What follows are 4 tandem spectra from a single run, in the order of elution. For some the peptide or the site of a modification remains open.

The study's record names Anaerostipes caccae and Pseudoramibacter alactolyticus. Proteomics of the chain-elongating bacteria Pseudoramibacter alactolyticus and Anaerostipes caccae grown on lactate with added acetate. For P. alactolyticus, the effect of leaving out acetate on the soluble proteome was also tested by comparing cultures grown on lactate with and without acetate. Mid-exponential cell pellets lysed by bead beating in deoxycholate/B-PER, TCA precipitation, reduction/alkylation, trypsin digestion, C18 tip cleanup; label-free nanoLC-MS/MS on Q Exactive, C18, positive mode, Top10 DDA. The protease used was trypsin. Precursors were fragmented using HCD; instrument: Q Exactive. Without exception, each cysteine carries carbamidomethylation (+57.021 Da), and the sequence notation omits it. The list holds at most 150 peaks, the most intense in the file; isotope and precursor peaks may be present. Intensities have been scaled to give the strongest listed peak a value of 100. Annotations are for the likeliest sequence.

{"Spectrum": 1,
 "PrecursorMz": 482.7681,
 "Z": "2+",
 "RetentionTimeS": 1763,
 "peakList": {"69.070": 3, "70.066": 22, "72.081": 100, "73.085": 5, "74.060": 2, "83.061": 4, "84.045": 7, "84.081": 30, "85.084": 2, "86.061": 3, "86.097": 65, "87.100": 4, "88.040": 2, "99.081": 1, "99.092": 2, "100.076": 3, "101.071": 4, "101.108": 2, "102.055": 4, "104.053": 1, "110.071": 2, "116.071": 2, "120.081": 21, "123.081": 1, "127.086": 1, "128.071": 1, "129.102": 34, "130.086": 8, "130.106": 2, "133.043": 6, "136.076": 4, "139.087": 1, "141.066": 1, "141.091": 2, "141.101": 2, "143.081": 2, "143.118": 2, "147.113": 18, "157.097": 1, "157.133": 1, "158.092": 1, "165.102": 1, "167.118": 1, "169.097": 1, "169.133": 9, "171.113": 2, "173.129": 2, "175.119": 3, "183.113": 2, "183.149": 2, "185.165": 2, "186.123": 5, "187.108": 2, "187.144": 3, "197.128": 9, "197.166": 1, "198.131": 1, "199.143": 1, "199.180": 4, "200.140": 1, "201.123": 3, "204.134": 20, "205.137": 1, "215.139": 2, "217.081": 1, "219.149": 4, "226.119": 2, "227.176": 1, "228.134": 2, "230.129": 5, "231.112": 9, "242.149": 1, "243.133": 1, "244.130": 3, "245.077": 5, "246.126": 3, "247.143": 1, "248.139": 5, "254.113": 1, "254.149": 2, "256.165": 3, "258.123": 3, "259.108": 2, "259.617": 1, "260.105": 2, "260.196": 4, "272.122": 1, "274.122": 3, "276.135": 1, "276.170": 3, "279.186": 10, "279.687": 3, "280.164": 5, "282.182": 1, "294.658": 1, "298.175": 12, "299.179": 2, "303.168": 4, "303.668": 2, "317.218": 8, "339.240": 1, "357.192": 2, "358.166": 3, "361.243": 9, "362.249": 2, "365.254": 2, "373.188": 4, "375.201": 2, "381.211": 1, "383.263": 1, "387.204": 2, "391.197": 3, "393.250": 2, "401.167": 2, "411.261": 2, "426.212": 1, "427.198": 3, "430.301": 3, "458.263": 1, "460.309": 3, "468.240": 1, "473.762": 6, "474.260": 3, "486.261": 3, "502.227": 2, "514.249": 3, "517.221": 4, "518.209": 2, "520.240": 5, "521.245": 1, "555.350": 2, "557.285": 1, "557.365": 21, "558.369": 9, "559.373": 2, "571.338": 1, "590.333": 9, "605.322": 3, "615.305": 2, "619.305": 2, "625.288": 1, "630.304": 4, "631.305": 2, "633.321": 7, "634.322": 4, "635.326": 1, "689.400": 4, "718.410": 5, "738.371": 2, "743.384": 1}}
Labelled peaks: y1 (147.113), y2 (204.134), y3 (317.218), y4 (430.301), y5 (590.333), y6 (689.400), b2 (276.135), b3 (375.201), y1-H2O (129.102), y1-NH3 (130.086), y2-H2O (186.123), y2-NH3 (187.108), b2-H2O (258.123), b2-NH3 (259.108), b3-H2O (357.192), b4-H2O (517.221), b4-NH3 (518.209), b5-H2O (630.304), b6-H2O (743.384), a1 (101.071), a2 (248.139), parent-H2O(2+) (473.762), int. IG-CO (143.118), int. IG (171.113), int. LI-CO (199.180), int. FV-CO (219.149), int. LI (227.176), int. CL-CO (246.126), int. FV (247.143), int. VC (260.105), int. CL (274.122), int. VCL (373.188), int. CLI (387.204), imm V (72.081), imm Q-NH3 (84.045), imm K-NH3 (84.081), imm L/I (86.097), imm K (101.108), imm F (120.081), imm C(cam) (133.043), imm V isotope (73.085), imm K-NH3 isotope (85.084), imm L/I isotope (87.100), y1-H2O isotope (130.106), y2 isotope (205.137), parent-H2O(2+) isotope (474.260), b5-H2O isotope (631.305)
Leading candidate: QFVCLIGK (fairly confident, 95%)

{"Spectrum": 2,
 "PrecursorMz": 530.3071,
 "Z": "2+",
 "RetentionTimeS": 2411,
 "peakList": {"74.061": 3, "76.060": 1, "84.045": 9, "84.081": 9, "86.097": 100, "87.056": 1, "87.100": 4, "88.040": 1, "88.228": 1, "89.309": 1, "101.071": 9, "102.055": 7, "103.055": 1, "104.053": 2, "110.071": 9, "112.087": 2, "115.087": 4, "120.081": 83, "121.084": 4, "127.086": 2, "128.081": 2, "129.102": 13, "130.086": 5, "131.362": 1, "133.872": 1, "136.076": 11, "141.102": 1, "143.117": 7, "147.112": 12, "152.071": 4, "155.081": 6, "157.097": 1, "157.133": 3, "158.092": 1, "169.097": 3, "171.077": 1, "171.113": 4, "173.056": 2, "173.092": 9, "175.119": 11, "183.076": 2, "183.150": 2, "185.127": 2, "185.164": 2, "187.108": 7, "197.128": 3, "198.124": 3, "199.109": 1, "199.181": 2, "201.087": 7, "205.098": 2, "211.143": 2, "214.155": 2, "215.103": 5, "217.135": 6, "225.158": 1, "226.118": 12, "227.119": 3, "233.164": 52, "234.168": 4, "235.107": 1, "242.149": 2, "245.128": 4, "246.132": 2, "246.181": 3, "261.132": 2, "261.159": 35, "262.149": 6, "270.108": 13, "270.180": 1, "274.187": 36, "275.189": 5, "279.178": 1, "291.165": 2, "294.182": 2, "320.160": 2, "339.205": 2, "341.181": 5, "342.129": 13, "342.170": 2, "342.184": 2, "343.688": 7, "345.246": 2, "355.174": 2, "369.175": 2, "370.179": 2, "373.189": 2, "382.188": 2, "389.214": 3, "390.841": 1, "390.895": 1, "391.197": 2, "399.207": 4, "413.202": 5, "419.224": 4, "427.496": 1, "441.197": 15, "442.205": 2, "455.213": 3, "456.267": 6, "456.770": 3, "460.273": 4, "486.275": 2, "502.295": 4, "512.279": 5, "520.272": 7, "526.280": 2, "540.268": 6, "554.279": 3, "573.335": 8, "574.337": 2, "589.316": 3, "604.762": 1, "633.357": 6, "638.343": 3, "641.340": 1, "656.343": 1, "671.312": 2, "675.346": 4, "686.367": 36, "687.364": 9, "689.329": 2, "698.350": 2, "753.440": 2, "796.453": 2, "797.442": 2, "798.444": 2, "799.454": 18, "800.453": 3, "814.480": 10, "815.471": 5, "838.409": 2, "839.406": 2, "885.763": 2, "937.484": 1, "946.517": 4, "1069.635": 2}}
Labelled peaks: y1 (147.112), y2 (246.181), y3 (345.246), y4 (460.273), y5 (589.316), y6 (686.367), y6(2+) (343.688), y7 (799.454), y8 (946.517), b2 (261.159), y1-H2O (129.102), y1-NH3 (130.086), a2 (233.164), int. LP-CO (183.150), int. DV-CO (187.108), int. LP (211.143), int. DV (215.103), int. PED (342.129), int. PEDV (441.197), int. LPED (455.213), int. PEDVV (540.268), imm E-H2O (84.045), imm K-NH3 (84.081), imm L/I (86.097), imm D (88.040), imm E (102.055), imm F (120.081), imm L/I isotope (87.100), imm F isotope (121.084), a2 isotope (234.168), int. PEDV isotope (442.205), y6 isotope (687.364), y7 isotope (800.453)
Leading candidate: LFLPEDVVK (confident, 99%)

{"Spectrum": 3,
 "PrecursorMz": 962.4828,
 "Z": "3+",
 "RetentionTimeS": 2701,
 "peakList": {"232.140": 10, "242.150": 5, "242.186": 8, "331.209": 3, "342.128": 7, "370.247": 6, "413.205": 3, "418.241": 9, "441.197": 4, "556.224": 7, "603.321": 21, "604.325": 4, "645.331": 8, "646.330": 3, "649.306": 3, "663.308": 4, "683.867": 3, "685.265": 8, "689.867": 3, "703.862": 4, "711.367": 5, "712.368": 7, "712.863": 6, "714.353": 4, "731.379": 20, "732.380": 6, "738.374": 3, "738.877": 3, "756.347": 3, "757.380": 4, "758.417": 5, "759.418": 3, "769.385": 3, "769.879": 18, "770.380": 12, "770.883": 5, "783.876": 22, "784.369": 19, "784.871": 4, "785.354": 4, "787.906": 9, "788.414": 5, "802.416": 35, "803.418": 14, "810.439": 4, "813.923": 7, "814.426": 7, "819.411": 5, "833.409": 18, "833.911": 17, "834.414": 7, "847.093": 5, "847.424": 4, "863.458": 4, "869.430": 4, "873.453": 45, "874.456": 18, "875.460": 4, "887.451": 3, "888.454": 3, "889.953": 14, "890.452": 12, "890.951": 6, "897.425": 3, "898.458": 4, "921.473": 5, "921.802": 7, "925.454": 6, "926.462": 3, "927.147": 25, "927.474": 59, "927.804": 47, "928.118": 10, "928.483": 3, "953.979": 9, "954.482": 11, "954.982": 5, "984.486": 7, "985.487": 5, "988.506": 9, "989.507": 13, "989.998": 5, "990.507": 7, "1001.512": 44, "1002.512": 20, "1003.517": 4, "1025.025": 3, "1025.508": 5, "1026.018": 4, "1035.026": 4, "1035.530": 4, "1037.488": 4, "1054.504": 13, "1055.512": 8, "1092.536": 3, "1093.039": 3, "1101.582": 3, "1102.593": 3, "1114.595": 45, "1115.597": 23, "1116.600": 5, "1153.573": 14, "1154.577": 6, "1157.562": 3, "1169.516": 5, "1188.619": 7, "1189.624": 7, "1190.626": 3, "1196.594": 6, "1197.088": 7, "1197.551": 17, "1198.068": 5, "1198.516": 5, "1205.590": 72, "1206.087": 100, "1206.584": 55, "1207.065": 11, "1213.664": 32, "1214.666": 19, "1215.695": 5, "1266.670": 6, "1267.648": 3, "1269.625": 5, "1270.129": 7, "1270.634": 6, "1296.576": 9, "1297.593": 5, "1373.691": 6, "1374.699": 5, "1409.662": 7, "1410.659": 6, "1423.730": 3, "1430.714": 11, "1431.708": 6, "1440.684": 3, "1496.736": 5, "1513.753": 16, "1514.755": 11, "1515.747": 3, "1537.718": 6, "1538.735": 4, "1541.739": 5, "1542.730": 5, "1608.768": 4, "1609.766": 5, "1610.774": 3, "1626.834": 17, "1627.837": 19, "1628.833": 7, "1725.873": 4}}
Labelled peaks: y2 (232.140), y3 (331.209), y4 (418.241), y6 (603.321), y7 (731.379), y8 (802.416), y9 (873.453), y10 (1001.512), y11 (1114.595), y12 (1213.664), y13 (1373.691), y14 (1430.714), b3 (242.150), y7-NH3 (714.353), y10-NH3 (984.486), y15-CH4SO (1513.753), y16-CH4SO (1626.834), int. PED (342.128), int. PEDV (441.197), int. PEDVD (556.224), int. PEDVDE (685.265), y6 isotope (604.325), y7 isotope (732.380), y8 isotope (803.418), y9 isotope (874.456), y9 2nd isotope (875.460), y10-NH3 isotope (985.487), y10 isotope (1002.512), y10 2nd isotope (1003.517), y11 isotope (1115.597), y11 2nd isotope (1116.600), y12 isotope (1214.666), y13 isotope (1374.699), y14 isotope (1431.708), y15-CH4SO isotope (1514.755), y15-CH4SO 2nd isotope (1515.747), y16-CH4SO isotope (1627.837), y16-CH4SO 2nd isotope (1628.833)
Leading candidate: AGIK(+42.01)PEDVDEVLM(+15.99)GCVLQAAQGQSVGR (fairly confident, 90%)

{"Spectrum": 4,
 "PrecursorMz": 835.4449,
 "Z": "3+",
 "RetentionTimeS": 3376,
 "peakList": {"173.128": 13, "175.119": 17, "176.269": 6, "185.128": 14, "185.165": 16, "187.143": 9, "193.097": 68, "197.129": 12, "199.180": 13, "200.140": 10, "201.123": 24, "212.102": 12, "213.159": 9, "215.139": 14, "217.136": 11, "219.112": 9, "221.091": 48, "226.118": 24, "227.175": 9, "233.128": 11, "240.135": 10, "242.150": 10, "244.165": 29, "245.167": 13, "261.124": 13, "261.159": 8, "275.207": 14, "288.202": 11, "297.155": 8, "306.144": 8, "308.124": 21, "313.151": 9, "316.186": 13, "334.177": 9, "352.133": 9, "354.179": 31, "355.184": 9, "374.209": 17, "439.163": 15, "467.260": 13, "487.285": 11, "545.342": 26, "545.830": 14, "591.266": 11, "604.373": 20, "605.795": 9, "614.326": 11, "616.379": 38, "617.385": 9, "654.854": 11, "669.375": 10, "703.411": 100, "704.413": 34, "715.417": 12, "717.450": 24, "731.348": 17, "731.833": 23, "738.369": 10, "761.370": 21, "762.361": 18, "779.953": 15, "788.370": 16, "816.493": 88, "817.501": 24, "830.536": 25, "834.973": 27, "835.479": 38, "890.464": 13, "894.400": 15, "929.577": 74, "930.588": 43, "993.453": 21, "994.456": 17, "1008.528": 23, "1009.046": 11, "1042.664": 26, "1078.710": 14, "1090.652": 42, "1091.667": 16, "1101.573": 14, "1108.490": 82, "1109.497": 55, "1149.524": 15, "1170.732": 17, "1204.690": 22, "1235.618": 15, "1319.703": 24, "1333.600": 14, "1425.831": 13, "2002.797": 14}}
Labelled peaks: none
Leading candidate: unknown